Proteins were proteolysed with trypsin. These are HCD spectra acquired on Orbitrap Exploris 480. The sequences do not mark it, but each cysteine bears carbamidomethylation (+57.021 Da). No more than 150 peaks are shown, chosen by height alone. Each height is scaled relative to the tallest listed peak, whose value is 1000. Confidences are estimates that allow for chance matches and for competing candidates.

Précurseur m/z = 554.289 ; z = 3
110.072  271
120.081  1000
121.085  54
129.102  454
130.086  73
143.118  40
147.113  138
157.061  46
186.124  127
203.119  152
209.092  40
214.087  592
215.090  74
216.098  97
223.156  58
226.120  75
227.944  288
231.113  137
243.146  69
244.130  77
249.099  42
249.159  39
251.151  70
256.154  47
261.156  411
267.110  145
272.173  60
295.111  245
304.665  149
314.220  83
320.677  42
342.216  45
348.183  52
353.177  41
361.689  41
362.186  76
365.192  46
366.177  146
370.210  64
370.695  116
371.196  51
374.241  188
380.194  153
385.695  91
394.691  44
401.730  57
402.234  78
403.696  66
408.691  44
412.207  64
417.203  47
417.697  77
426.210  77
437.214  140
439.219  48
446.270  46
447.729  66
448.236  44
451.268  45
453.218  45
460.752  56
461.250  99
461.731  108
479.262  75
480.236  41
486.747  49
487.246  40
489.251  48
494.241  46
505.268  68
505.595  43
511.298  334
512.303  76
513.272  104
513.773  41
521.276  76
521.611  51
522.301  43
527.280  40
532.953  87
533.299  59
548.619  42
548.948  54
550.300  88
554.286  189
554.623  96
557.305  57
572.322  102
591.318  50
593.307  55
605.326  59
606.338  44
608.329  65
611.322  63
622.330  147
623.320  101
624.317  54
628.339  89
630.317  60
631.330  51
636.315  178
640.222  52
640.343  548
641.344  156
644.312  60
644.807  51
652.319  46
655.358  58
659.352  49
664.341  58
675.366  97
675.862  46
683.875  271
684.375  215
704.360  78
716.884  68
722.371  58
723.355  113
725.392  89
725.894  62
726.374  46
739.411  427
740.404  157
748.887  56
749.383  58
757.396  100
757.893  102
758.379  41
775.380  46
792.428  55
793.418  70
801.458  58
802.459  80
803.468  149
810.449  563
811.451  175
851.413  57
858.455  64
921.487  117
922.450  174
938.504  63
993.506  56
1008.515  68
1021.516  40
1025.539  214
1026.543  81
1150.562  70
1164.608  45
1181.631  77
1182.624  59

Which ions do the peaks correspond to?
147.113 y1, 261.156 y2, 374.241 y3, 511.298 y4, 256.154 y4++, 640.343 y5, 320.677 y5++, 739.411 y6, 370.210 y6++, 810.449 y7, 938.504 y8, 1025.539 y9, 513.272 y9++, 1181.631 y11, 591.318 y11++, 655.358 y12++, 683.875 y13++, 757.396 y14++, 505.268 y14+++, 295.111 b2, 480.236 b4, 636.315 b6, 723.355 b7, 851.413 b8, 426.210 b8++, 922.450 b9, 461.731 b9++, 1150.562 b11, 644.312 b12++, 129.102 y1-H2O, 130.086 y1-NH3, 243.146 y2-H2O, 244.130 y2-NH3, 622.330 y5-H2O, 623.320 y5-NH3, 792.428 y7-H2O, 793.418 y7-NH3, 921.487 y8-NH3, 460.752 y8-H2O++, 461.250 y8-NH3++, 1008.515 y9-NH3, 1164.608 y11-NH3, 675.366 y13-NH3++, 725.392 y14-CH4SO++, 748.887 y14-NH3++, 231.113 b2-CH4SO, 572.322 b6-CH4SO, 659.352 b7-CH4SO, 353.177 b7-H2O++, 417.203 b8-H2O++, 417.697 b8-NH3++, 453.218 b9-NH3++, 532.953 precursor-CH4SO+++, 548.619 precursor-NH3+++, 554.286 precursor+++, 186.124 int(GK), 216.098 int(SQ), 223.156 int(HI-CO), 249.099 int(EH-H2O), 251.151 int(HI), 267.110 int(EH), 342.216 int(GKGV), 362.186 int(EHI-H2O), 365.192 int(HIN), 366.177 int(VEH), 380.194 int(EHI), 437.214 int(AVEH), 479.262 int(VEHI), 494.241 int(EHIN), 110.072 imm. H, 120.081 imm. F, 121.085 imm. F isotope, 512.303 y4 isotope, 513.773 y9++ isotope, 554.623 precursor+++ isotope, 641.344 y5 isotope, 675.862 y13-NH3++ isotope, 684.375 y13++ isotope, 725.894 y14-CH4SO++ isotope, 749.383 y14-NH3++ isotope, 757.893 y14++ isotope, 811.451 y7 isotope, 1026.543 y9 isotope

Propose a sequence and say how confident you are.
FM(ox)GKGVSQAVEHINK
Confidence in the match: 0.99